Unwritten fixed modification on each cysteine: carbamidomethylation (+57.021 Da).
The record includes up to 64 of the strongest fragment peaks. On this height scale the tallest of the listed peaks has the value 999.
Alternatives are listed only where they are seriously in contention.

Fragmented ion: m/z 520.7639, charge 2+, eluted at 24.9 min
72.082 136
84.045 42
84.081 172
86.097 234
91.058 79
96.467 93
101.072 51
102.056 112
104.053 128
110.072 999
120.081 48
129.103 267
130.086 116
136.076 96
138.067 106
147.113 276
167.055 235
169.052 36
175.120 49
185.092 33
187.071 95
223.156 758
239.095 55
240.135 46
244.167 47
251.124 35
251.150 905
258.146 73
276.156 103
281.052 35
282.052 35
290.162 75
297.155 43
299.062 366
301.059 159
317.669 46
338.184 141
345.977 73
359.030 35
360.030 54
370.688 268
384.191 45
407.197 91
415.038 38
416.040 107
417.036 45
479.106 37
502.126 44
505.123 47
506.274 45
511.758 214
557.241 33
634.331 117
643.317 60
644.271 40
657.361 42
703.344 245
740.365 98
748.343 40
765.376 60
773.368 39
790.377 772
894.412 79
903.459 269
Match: HLSPAQMEK
Estimated confidence: high
PTMs: none; Precursor error: +1.1 ppm; Share of listed intensity explained: 70%; Organism: Pristionchus pacificus; Observed mass: 1039.513 Da; Residues the ladder does not order: P4-A5
Marked peaks: 84.045 imm E-H2O, 84.081 imm K-NH3, 86.097 imm L/I, 101.072 imm Q, 102.056 imm E, 104.053 imm M, 110.072 imm H, 129.103 y1-H2O, 130.086 y1-NH3, 147.113 y1, 185.092 int SP, 223.156 a2, 251.150 b2, 258.146 y2-H2O, 276.156 y2, 297.155 int PAQ, 317.669 b6++, 338.184 b3, 384.191 int SPAQ, 407.197 y3, 506.274 b5, 511.758 p-H2O++, 557.241 int PAQME, 634.331 b6, 703.344 y6, 748.343 b7-NH3, 765.376 b7, 790.377 y7, 894.412 b8, 903.459 y8

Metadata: Species in the dataset: Caenorhabditis briggsae and Pristionchus pacificus. The sample: material: whole animals (gravid adults); genotype: wild type; treatment: IgG control (rabbit IgG); time: adult; extract: immunoprecipitation. Proteolytic enzyme: trypsin. Which instrument and fragmentation? Q Exactive Plus and HCD.